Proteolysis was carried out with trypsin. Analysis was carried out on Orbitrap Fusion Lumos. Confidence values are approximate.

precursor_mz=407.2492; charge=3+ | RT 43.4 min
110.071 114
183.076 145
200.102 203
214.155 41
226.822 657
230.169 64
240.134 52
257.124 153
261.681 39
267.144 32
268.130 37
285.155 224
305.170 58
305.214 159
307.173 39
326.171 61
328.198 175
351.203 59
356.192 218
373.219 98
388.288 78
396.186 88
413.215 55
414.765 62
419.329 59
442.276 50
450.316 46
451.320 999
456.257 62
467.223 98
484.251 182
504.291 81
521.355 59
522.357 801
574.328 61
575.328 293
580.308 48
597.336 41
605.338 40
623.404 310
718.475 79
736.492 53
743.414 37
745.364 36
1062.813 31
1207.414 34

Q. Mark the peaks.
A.
- y(1), 451.320
- y(2), 522.357
- y(2)++, 261.681
- y(3), 623.404
- y(4), 736.492
- b(2), 200.102
- b(3), 257.124
- b(4), 356.192
- b(5), 484.251
- b(6), 597.336
- y(4)-H2O, 718.475
- b(2)-NH3, 183.076
- b(5)-NH3, 467.223
- b(6)-NH3, 580.308
- a(4), 328.198
- a(5), 456.257
- internal QGV, 285.155
- internal QGVQ, 413.215
- cleaved tag, 305.214

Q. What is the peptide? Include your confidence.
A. AQGVQLTAK[+304.2071]
How sure: 99%
Other possibilities: n/a

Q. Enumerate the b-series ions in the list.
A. b2, b3, b4, b5 and b6.

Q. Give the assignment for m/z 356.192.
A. It is b(4) at m/z 356.192: the first 4 residues (AQGV), charge 1+.

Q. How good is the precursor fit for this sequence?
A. The expected m/z is 407.2492, making the error +0.1 ppm.